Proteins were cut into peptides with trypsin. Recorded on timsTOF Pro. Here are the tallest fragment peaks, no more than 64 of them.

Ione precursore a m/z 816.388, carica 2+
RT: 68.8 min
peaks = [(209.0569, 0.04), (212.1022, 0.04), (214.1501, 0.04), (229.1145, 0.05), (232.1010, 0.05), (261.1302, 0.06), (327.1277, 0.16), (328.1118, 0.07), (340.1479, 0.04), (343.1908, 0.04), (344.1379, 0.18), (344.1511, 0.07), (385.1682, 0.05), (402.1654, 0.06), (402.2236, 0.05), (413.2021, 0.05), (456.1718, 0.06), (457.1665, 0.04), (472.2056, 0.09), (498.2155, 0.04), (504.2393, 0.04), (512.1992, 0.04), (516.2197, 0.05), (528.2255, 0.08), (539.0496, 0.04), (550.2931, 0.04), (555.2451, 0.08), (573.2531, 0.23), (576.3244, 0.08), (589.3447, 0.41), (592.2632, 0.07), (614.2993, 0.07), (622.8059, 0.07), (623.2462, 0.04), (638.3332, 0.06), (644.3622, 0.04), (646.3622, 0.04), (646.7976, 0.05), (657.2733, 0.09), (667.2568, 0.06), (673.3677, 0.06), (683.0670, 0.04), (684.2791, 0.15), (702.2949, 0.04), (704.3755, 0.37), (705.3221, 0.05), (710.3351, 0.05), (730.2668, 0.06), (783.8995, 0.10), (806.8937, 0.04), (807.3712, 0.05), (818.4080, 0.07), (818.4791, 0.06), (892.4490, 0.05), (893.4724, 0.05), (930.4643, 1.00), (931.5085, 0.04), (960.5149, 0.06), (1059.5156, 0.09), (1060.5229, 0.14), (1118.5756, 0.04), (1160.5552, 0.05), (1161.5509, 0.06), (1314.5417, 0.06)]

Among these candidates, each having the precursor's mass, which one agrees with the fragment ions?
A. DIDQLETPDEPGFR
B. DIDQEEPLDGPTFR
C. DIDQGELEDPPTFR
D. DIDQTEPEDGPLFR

Answer: D
Ion types: b and y; matched: 4 for A, 4 for B, 4 for C and 10 for D.

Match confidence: 90%
Peak labels:
- y8, 930.4643
- y5, 589.3447
- y6, 704.3755
- b5, 573.2531
- b6-18, 684.2791
- b4, 472.2056
- y9, 1059.5156
- b5-18, 555.2451
- b3, 344.1511
- y10 M+1, 1161.5509
- p-18^2, 807.3712
- y10, 1160.5552
- b2, 229.1145
- b6, 702.2949